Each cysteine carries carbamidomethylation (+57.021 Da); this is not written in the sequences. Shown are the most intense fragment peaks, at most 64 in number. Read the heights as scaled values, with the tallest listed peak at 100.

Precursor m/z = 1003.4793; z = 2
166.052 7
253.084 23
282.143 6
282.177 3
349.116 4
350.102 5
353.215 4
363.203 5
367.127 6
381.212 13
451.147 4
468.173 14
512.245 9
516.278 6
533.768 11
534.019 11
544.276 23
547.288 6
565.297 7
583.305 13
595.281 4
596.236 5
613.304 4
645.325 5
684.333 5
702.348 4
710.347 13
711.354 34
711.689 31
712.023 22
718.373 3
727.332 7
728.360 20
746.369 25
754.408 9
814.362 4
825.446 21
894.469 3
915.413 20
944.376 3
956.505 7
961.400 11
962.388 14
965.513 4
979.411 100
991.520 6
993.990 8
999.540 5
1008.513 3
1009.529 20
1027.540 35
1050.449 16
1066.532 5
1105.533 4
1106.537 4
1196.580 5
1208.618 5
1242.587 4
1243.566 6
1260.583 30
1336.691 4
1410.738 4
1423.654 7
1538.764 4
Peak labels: 979.41 [y10], 1027.54 [b10], 1260.58 [y13], 746.37 [b7], 544.28 [int. PPSVY], 253.08 [y2], 728.36 [b7-H2O], 915.41 [y10-CH4SO], 1009.53 [b10-H2O], 1050.45 [y11], 962.39 [y10-NH3], 468.17 [y4], 583.31 [b6], 381.21 [int. PPSV], 961.40 [y10-H2O], 512.25 [int. PGSAAQ], 956.51 [b9], 565.30 [b6-H2O], 166.05 [y1], 1423.65 [y14], 367.13 [y3], 282.14 [b3-H2O], 1243.57 [y13-NH3], 350.10 [y3-NH3], 1196.58 [y13-CH4SO], 596.24 [y5], 999.54 [a10], 451.15 [y4-NH3], 349.12 [y3-H2O], 282.18 [int. PLA], 718.37 [a7]
Leading candidate: TTPPSVYPLAPGSAAQTNSM[Oxidation]
Assignment confidence: 0.90
Also possible: nothing close
Modifications: oxidation on M20; Chemical formula: C86H136N22O31S; Monoisotopic mass: 2004.9463 Da; Share of listed intensity explained: 64%; Specificity: one end was not made by the enzyme

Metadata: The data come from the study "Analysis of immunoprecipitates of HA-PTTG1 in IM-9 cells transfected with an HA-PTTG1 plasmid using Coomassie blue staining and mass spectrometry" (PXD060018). The origin of the sample is Homo sapiens. Conditions of this sample: strain: IM-9; material: cells; genotype: overexpression of HA-PTTG1; treatment: anti-HA immunoprecipitation (bait HA-PTTG1); extract: anti-HA agarose immunoprecipitate, SDS-PAGE gel bands. Proteolysis was carried out with trypsin. Precursors were fragmented using HCD; instrument: LTQ Orbitrap.